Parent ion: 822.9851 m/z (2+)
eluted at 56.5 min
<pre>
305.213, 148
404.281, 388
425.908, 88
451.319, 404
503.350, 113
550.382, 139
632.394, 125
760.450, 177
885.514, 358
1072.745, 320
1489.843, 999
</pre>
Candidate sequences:
  [+304.2071]-VVEQGMFVK[+304.2071] (99%)
Mods: a TMTpro tag on the N-terminus and a TMTpro tag on K9 | Theoretical neutral mass: 1643.9566 Da | Precursor mass error: -0.6 ppm | Explained intensity: 57% | Backbone bonds with an ion: 6 of 8 | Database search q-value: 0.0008 | Source protein: Ubiquitin carboxyl-terminal hydrolase 15 (USP15, Q9Y4E8) | Precursor neutral mass: 1643.956 Da | Order not shown by the fragments: G5-F7
Interpreted peaks:
m/z 305.213: intact tag
m/z 404.281: b(1)
m/z 451.319: y(1)
m/z 503.350: b(2)
m/z 550.382: y(2)
m/z 632.394: b(3)
m/z 760.450: b(4)
m/z 885.514: y(5)

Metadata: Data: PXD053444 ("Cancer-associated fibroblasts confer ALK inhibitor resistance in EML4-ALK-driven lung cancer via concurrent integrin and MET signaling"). The material is from Homo sapiens. Conditions of this sample: run type: fraction series; extract: whole proteome (no phospho-enrichment); tmt channels: vehicle (DMSO) or ALK inhibitor (AL1), monoculture or coculture with fibroblasts, 4 replicates each; fraction: 19. Cleavage enzyme: trypsin. Note that the instrument was Q Exactive.